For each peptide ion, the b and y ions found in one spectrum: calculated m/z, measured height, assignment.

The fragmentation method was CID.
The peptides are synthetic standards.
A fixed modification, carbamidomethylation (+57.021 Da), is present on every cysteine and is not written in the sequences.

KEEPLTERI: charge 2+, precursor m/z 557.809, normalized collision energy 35
MZ=258.145 | i=40 | ion=b2
MZ=259.650 | i=20 | ion=y4^2+
MZ=288.203 | i=60 | ion=y2
MZ=364.719 | i=40 | ion=y6^2+
MZ=387.187 | i=140 | ion=b3
MZ=417.246 | i=40 | ion=y3
MZ=484.240 | i=20 | ion=b4
MZ=492.261 | i=190 | ion=b8^2+
MZ=493.761 | i=30 | ion=y8^2+
MZ=518.293 | i=90 | ion=y4
MZ=597.324 | i=30 | ion=b5
MZ=631.377 | i=40 | ion=y5
MZ=698.372 | i=10 | ion=b6
MZ=728.430 | i=999 | ion=y6
MZ=827.415 | i=40 | ion=b7
MZ=857.473 | i=480 | ion=y7
MZ=986.515 | i=519 | ion=y8

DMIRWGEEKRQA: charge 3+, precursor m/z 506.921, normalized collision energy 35
MZ=187.611 | i=22 | ion=y3^2+
MZ=247.075 | i=55 | ion=b2
MZ=251.658 | i=55 | ion=y4^2+
MZ=316.180 | i=143 | ion=y5^2+
MZ=374.215 | i=88 | ion=y3
MZ=409.212 | i=22 | ion=y7^2+
MZ=444.705 | i=88 | ion=b7^2+
MZ=502.310 | i=11 | ion=y4
MZ=516.260 | i=33 | ion=b4
MZ=573.274 | i=999 | ion=b9^2+
MZ=580.302 | i=165 | ion=y9^2+
MZ=631.352 | i=88 | ion=y5
MZ=636.844 | i=593 | ion=y10^2+
MZ=651.325 | i=44 | ion=b10^2+
MZ=702.339 | i=66 | ion=b5
MZ=715.354 | i=44 | ion=b11^2+
MZ=759.361 | i=22 | ion=b6
MZ=760.395 | i=33 | ion=y6
MZ=817.416 | i=11 | ion=y7
MZ=888.403 | i=165 | ion=b7
MZ=1017.446 | i=33 | ion=b8

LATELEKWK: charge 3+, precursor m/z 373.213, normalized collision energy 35
MZ=185.128 | i=100 | ion=b2
MZ=231.147 | i=20 | ion=y3^2+
MZ=352.211 | i=40 | ion=y5^2+
MZ=467.256 | i=999 | ion=y7^2+
MZ=502.774 | i=839 | ion=y8^2+
MZ=703.414 | i=20 | ion=y5